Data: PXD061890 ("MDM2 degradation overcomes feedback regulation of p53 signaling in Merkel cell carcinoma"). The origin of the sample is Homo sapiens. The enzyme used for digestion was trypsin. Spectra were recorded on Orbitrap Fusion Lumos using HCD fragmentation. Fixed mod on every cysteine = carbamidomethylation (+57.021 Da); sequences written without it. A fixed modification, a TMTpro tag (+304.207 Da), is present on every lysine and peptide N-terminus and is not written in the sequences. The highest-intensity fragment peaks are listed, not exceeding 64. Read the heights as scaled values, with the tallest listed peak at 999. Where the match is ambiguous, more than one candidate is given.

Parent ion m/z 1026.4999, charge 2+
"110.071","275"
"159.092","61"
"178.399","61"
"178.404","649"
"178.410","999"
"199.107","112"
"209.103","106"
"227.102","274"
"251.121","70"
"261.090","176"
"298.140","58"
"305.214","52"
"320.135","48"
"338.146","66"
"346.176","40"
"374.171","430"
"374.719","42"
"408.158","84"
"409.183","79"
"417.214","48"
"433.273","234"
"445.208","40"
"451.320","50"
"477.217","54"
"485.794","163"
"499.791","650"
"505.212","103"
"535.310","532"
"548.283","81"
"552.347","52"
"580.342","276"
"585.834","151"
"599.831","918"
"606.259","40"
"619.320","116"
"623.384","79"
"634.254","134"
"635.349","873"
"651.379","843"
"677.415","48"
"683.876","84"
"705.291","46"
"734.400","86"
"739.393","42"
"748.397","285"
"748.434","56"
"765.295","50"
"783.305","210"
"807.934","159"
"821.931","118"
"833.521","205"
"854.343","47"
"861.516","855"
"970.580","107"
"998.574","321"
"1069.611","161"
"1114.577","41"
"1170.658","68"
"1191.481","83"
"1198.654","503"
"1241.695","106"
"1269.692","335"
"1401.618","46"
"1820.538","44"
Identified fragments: 783.305 -> y6, 854.343 -> y7, 1191.481 -> y10, 1401.618 -> y12, 433.273 -> b1, 580.342 -> b2, 651.379 -> b3, 748.434 -> b4, 861.516 -> b5, 998.574 -> b6, 1069.611 -> b7, 535.310 -> b7++, 1198.654 -> b8, 599.831 -> b8++, 1269.692 -> b9, 635.349 -> b9++, 683.876 -> b10++, 748.397 -> b11++, 821.931 -> b12++, 261.090 -> y2-H2O, 765.295 -> y6-H2O, 739.393 -> b11-H2O++, 552.347 -> a2, 623.384 -> a3, 833.521 -> a5, 970.580 -> a6, 1170.658 -> a8, 1241.695 -> a9, 199.107 -> internal-PE-CO, 209.103 -> internal-HA, 227.102 -> internal-PE, 298.140 -> internal-EAP, 320.135 -> internal-HAE-H2O, 338.146 -> internal-HAE, 374.171 -> internal-PEF, 408.158 -> internal-EFM, 409.183 -> internal-HAEA, 445.208 -> internal-APEF, 505.212 -> internal-PEFM, 548.283 -> internal-PIHAE, 619.320 -> internal-PIHAEA, 634.254 -> internal-PEFME, 110.071 -> imm(H), 305.214 -> cleaved tag
Leading candidate: QFAPIHAEAPEFMEM
Probability: 0.99
Calculated monoisotopic mass: 2050.9817 Da; Protein match: ATP synthase F(1) complex subunit beta, mitochondrial (ATP5F1B, P06576); Location: 162-176; Protein's organism: Homo sapiens; Neutral mass: 2050.985 Da; Specificity: one end was not made by the enzyme; Stretches of unproven order: M13-M15